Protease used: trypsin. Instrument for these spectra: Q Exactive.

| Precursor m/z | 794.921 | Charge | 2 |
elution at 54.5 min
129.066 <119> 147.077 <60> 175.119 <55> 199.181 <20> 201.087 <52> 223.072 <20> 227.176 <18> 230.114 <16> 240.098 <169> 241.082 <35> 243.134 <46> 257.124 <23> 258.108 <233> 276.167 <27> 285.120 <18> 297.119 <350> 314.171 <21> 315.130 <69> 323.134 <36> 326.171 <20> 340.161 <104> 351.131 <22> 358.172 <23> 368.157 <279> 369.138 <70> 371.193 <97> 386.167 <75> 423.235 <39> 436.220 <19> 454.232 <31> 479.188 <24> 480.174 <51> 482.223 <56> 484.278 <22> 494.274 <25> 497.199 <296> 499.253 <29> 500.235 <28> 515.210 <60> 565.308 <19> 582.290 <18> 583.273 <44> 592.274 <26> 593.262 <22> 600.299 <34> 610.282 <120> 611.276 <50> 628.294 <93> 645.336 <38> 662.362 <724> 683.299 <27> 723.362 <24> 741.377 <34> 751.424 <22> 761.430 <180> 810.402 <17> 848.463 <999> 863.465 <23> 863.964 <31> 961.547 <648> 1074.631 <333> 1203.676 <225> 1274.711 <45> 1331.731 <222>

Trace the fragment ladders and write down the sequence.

In neutral form, the 2+ precursor at m/z 794.921 has a mass of 1587.827 Da.

y series, read from the C-terminus, beginning at water plus a proton (19.018):
y1 175.119: +156.101 = R
y2 276.167: +101.048 = T
y3 423.235: +147.068 = F
y4 494.274: +71.039 = A
y5 565.308: +71.034 = A
y6 662.362: +97.054 = P
y7 761.430: +99.068 = V
y8 848.463: +87.033 = S
y9 961.547: +113.084 = L/I
y10 1074.631: +113.084 = L/I
y11 1203.676: +129.045 = E
y12 1274.711: +71.035 = A
y13 1331.731: +57.020 = G
Step from the final y ion to the whole peptide (MH+): 257.10 = tentatively A + W, or E + Q, order unknown

b ladder (N-terminus first), start = proton (1.007):
b2 258.108: +257.101 = tentatively A + W, or C(+57.02) + P, or E + Q, order unknown
b3 315.130: +57.022 = G
b4 386.167: +71.037 = A
b5 515.210: +129.043 = E
b6 628.294: +113.084 = L/I
b7 741.377: +113.083 = L/I

So far the sequence reads [257.101]GAELLSVPAAFTR, with masses in place of the unread parts. I and L are not distinguished.

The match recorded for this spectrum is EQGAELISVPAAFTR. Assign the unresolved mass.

- EQ: calculated 257.101, observed 257.101
Peptide mass: 1587.826 Da (calculated).

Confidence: 99%
Marked peaks: 129.066 int. GA, 175.119 y1, 199.181 int. LI-CO, 201.087 int. AE, 227.176 int. LI, 230.114 a2, 240.098 b2-H2O, 241.082 b2-NH3, 243.134 int. EL, 257.124 int. QGA, 258.108 b2, 276.167 y2, 297.119 b3-H2O, 314.171 int. AEL, 315.130 b3, 358.172 a4, 368.157 b4-H2O, 369.138 b4-NH3, 371.193 int. GAEL, 386.167 b4, 423.235 y3, 494.274 y4, 497.199 b5-H2O, 515.210 b5, 565.308 y5, 600.299 a6, 610.282 b6-H2O, 611.276 b6-H2O M+1, 628.294 b6, 645.336 y6-NH3, 662.362 y6, 723.362 b7-H2O, 741.377 b7, 761.430 y7, 810.402 b8-H2O, 848.463 y8, 961.547 y9, 1074.631 y10, 1203.676 y11, 1274.711 y12, 1331.731 y13